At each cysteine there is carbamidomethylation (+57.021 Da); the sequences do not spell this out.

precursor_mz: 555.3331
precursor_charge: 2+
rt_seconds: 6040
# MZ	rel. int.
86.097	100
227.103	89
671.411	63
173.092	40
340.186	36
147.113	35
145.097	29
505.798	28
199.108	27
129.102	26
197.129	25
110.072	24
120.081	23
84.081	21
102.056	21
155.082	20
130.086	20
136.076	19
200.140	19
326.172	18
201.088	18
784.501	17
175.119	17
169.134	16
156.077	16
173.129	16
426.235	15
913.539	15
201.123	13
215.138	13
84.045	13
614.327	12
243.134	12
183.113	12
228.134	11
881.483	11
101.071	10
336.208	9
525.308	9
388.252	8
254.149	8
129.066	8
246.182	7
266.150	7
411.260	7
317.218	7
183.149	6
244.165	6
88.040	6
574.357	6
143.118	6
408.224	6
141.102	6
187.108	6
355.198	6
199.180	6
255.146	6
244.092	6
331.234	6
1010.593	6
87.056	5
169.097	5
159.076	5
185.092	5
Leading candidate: VPELPSVAAVK (very strong, 99%)
Modifications: none
Calculated monoisotopic mass: 1108.6492 Da
Matched intensity: 48%
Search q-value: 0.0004
Source protein: Delta(12) fatty acid desaturase fat-2 (fat-2, G5EGA5)
Protein's organism: Caenorhabditis elegans
Stretches of unproven order: none
Fragment ions: y(1) (147.113), y(2) (246.182), y(3) (317.218), y(4) (388.252), y(5) 2+ (244.165), y(6) (574.357), y(7) (671.411), y(7) 2+ (336.208), y(8) (784.501), y(9) (913.539), y(10) (1010.593), y(10) 2+ (505.798), b(2) (197.129), b(3) (326.172), y(1)-H2O (129.102), y(1)-NH3 (130.086), a(2) (169.134), int(PEL) (340.186), int(PSVA) (355.198), int(PSVAA) (426.235), imm. E-H2O (84.045), imm. K-NH3 (84.081), imm. L/I (86.097), imm. E (102.056)

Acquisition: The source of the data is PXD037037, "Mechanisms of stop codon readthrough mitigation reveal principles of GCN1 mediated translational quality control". Species listed for the study: Caenorhabditis elegans and Homo sapiens. The peptides result from digestion with trypsin. Instrument: Q Exactive HF, HCD.